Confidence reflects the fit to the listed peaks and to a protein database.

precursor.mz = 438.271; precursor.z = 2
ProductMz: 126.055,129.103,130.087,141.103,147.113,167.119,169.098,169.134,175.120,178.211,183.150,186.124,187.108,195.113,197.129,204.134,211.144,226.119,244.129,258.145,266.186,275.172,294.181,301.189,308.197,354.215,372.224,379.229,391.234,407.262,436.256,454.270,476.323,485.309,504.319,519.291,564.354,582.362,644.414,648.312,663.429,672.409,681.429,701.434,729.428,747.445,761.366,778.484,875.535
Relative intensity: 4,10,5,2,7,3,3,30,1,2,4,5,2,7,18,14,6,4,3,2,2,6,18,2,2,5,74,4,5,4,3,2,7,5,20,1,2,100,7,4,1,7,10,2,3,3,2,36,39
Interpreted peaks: 129.103 -> y1-H2O, 130.087 -> y1-NH3, 141.103 -> int(PA-CO), 147.113 -> y1, 167.119 -> a2, 169.098 -> int(PA), 169.134 -> int(PV-CO), 183.150 -> int(PL-CO), 186.124 -> y2-H2O, 187.108 -> y2-NH3, 195.113 -> b2, 197.129 -> int(PV), 204.134 -> y2, 211.144 -> int(PL), 226.119 -> int(PAG), 258.145 -> y3-NH3, 266.186 -> a3, 275.172 -> y3, 294.181 -> b3, 308.197 -> int(PLP), 354.215 -> y4-H2O, 372.224 -> y4, 391.234 -> b4, 407.262 -> int(PVPL), 436.256 -> int(PLPAG), 476.323 -> a5, 485.309 -> y5, 504.319 -> b5, 582.362 -> y6, 644.414 -> a7, 672.409 -> b7, 681.429 -> y7, 701.434 -> a8, 729.428 -> b8, 778.484 -> y8, 875.535 -> precursor
Peptide call: PPVPLPAGK
Conf.: firm
Other candidates: none
Modified residues: none
Formula: C42H70N10O10
Theoretical neutral mass: 874.5276 Da
Intensity explained: 94%
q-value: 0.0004
Organism: Trichoplusia ni
Order not shown by the fragments: none

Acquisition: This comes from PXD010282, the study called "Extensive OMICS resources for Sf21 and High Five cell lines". Species listed for the study: Spodoptera frugiperda and Trichoplusia ni. Experimental condition: strain: High Five; material: cells; extract: tryptic peptides, high pH reversed-phase prefractionated; method: MaxQuant Andromeda peak list, HCD FTMS. Proteolysis was carried out with trypsin. The peak lists were processed by MaxQuant, which moves fragments of known charge to their 1+ m/z.